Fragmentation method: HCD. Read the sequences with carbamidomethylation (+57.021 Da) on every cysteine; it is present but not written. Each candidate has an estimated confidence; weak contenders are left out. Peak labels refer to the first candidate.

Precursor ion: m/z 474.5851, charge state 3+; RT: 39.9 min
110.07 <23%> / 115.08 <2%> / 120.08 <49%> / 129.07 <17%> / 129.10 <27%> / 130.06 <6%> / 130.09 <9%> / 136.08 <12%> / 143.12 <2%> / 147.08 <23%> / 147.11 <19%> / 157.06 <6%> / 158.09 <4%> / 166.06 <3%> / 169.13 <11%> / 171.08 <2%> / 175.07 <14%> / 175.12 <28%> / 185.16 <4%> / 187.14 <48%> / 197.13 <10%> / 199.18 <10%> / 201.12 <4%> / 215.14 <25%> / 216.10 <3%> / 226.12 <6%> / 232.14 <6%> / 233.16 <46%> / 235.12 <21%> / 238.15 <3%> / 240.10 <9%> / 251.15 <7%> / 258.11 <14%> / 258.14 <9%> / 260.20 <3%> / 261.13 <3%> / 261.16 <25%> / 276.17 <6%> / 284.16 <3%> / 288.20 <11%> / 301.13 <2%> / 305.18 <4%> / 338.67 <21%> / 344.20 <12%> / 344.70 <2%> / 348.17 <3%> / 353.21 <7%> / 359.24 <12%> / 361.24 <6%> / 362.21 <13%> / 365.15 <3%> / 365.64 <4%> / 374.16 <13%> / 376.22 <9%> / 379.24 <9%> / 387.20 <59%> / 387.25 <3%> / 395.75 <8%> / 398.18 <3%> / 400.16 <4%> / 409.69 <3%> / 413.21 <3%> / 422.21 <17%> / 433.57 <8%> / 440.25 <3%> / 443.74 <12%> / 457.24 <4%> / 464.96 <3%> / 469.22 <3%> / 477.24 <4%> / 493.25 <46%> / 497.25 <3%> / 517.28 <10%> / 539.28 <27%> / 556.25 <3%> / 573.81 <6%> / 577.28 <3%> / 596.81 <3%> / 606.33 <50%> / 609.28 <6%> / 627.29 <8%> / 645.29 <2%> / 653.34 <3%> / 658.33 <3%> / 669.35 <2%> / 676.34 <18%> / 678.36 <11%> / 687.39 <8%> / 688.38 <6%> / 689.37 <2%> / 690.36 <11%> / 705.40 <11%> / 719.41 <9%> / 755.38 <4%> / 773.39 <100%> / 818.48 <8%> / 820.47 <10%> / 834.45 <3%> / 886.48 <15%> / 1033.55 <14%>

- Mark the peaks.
  110.07 imm. H | 120.08 imm. F | 129.10 y(1)-H2O | 130.09 y(1)-NH3 | 136.08 imm. Y | 147.08 a(2) | 147.11 y(1) | 157.06 b(2)-H2O | 175.07 b(2) | 201.12 y(2)-NH3 | 258.11 b(3)-H2O | 305.18 y(3) | 338.67 y(6) 2+ | 362.21 internal TLF | 376.22 y(4) | 387.20 y(7) 2+ | 398.18 internal PHY | 443.74 y(8) 2+ | 469.22 internal PHYA | 517.28 y(9) 2+ | 539.28 y(5) | 556.25 internal PHYAS | 573.81 y(10) 2+ | 627.29 internal PHYASA | 658.33 y(6)-H2O | 676.34 y(6) | 755.38 y(7)-H2O | 773.39 y(7) | 886.48 y(8) | 1033.55 y(9)

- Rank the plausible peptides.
  SSTLFLPHYASAK
Confidence: confident, 99%

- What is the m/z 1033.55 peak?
  The signal at m/z 1033.55 corresponds to y(9), namely the last 9 residues (FLPHYASAK), charge 1+.

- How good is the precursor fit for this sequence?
  The calculated m/z is 474.5856, so the error is -1.1 ppm.